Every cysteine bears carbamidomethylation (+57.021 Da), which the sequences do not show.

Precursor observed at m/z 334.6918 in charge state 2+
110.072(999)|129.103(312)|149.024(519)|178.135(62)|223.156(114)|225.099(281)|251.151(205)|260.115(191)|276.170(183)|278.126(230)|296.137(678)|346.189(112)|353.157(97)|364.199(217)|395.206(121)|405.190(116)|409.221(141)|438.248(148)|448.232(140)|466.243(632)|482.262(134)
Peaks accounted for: 110.072: imm(H), 296.137: b(3), 466.243: b(5), 225.099: internal SH, 278.126: b(3)-H2O, 251.151: internal HL, 438.248: a(5), 409.221: b(4), 448.232: b(5)-H2O, 395.206: internal SHLG, 223.156: internal HL-CO
Possible peptides:
1) ASHLGLA, probability 0.80
Precursor neutral mass: 667.369 Da

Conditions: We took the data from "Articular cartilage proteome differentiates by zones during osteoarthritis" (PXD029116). Taxon: Homo sapiens. Conditions of this sample: material: articular cartilage; extract: middle zone. Peptides were generated by digestion with trypsin. Measured on Q Exactive.